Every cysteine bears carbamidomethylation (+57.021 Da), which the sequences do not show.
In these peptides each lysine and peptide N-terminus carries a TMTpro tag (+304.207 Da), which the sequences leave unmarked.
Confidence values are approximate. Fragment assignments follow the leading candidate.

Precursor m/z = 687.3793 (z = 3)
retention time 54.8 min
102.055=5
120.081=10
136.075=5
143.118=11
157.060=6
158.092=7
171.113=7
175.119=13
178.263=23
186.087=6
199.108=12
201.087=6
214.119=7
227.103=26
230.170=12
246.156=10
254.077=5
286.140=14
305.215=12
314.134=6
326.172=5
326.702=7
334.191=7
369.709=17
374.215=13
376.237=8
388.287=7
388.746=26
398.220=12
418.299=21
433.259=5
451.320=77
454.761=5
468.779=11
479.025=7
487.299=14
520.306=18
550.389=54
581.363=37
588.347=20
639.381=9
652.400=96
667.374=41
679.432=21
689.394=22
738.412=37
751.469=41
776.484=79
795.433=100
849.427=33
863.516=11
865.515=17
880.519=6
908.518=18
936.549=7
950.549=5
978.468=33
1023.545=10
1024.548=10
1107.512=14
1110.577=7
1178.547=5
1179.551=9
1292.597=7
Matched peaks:
y(1)	451.320
y(2)	550.389
y(3)	679.432
y(4)	776.484
y(4)++	388.746
y(5)	863.516
y(6)	950.549
b(3)	520.306
b(4)	667.374
b(5)	738.412
b(6)	795.433
b(7)	908.518
b(8)	1023.545
b(9)	1110.577
a(4)	639.381
a(7)	880.519
int GI-CO	143.118
int GI	171.113
int PE-CO	199.108
int PE	227.103
int GID	286.140
int SPE	314.134
int PEV	326.172
Imm-E	102.055
Imm-F	120.081
tag ion	305.215
b(8) isotope	1024.548
First choice: GTGFAGIDSSSPEVK
Assignment confidence: 99%
Modifications: only the fixed ones; Formula: C78[13C]14H148N18[15N]4O30; Monoisotopic mass: 2059.1083 Da; Matched intensity: 53%; Protein: Poly(rC)-binding protein 1 (Pcbp1, P60335); Order taken from the database: G1-G3

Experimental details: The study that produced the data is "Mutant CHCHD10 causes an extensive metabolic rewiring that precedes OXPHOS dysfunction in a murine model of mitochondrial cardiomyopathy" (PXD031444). The sample is from Mus musculus. Sample details: material: heart. Proteolytic enzyme: trypsin. Mass spectrometer: Orbitrap Fusion Lumos. Fragmentation method: HCD.